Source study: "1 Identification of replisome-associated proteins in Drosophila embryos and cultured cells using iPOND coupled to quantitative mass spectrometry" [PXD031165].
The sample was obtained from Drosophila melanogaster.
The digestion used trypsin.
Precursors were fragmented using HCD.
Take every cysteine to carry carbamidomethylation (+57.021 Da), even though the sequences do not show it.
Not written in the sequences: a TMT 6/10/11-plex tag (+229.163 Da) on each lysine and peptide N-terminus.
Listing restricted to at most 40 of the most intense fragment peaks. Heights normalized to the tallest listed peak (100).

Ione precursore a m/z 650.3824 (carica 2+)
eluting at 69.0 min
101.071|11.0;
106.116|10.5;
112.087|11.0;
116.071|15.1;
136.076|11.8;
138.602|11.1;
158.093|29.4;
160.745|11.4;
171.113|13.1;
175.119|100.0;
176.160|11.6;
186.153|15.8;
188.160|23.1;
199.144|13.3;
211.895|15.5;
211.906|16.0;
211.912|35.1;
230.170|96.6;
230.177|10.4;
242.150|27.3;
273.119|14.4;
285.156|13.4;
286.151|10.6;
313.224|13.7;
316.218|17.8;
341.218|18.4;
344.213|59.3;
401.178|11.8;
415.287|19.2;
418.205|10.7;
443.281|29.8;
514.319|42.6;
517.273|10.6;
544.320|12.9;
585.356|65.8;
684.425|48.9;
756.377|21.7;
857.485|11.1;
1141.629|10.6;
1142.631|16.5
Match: NVAAVVVGADR
Chance of being right: 99%
Modifications: only the fixed ones | Elemental formula: C53[13C]4H99N16[15N]O17 | Cleavages seen: 8 of 10 | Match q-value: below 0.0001 | Residues the ladder does not order: G8-D10
Explained peaks: 112.09 [imm(R-NH3)], 158.09 [y1-NH3], 171.11 [int VA], 175.12 [y1], 199.14 [int VV], 230.17 [tag ion], 242.15 [int VAA], 273.12 [y2-NH3], 316.22 [a1], 341.22 [int VAAV], 344.21 [b1], 401.18 [y4-NH3], 415.29 [a2], 418.21 [y4], 443.28 [b2], 514.32 [b3], 517.27 [y5], 585.36 [b4], 684.43 [b5], 857.49 [y9]